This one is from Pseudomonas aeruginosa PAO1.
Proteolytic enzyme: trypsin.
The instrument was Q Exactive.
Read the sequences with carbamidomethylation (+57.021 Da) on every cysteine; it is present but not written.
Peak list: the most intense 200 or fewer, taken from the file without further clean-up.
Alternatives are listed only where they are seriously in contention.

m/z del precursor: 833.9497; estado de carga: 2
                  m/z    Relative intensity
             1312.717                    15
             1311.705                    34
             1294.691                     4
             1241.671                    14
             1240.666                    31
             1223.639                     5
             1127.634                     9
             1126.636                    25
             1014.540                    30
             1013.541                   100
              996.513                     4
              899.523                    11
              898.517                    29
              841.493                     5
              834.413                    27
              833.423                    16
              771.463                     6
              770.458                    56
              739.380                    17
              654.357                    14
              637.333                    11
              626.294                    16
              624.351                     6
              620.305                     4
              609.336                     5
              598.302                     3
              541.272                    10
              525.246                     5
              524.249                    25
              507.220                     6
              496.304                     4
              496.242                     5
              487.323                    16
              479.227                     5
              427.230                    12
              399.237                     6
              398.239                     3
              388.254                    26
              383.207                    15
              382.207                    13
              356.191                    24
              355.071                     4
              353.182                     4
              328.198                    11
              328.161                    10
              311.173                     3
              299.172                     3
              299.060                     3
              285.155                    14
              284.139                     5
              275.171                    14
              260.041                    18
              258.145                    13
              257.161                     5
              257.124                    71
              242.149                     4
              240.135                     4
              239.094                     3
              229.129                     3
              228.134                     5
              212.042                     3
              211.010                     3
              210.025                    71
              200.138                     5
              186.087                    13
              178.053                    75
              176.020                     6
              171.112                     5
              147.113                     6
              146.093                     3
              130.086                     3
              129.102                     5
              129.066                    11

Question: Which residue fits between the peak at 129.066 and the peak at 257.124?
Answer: It works out to 128.058, which fits glutamine (Q) (residue mass 128.059).

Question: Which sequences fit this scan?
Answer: AGQVANIN[Deamidated]GAPWVIQK (prob. 0.99)

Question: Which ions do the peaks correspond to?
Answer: b2 at 129.066 | y1-H2O at 129.102 | y1-NH3 at 130.086 | y1 at 147.113 | internal VA at 171.112 | internal GQ at 186.087 | internal QV-CO at 200.138 | internal QV at 228.134 | a3 at 229.129 | internal IQ at 242.149 | b3 at 257.124 | y2-H2O at 257.161 | y2-NH3 at 258.145 | y2 at 275.171 | internal PW at 284.139 | internal GQV at 285.155 | internal QVA at 299.172 | a4 at 328.198 | b4 at 356.191 | internal PWV at 383.207 | y3 at 388.254 | internal VANI at 398.239 | a5 at 399.237 | b5 at 427.230 | y4 at 487.323 | b6-NH3 at 524.249 | b6 at 541.272 | internal PWVIQ at 624.351 | b7-NH3 at 637.333 | b7 at 654.357 | y6 at 770.458 | y6 M+1 at 771.463 | y7 at 841.493 | y8 at 898.517 | y8 M+1 at 899.523 | y9-NH3 at 996.513 | y9 at 1013.541 | y9 M+1 at 1014.540 | y11-NH3 at 1223.639 | y11 at 1240.666 | y11 M+1 at 1241.671 | y12 at 1311.705 | y12 M+1 at 1312.717

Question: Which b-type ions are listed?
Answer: b2, b3, b4, b5, b6 and b7.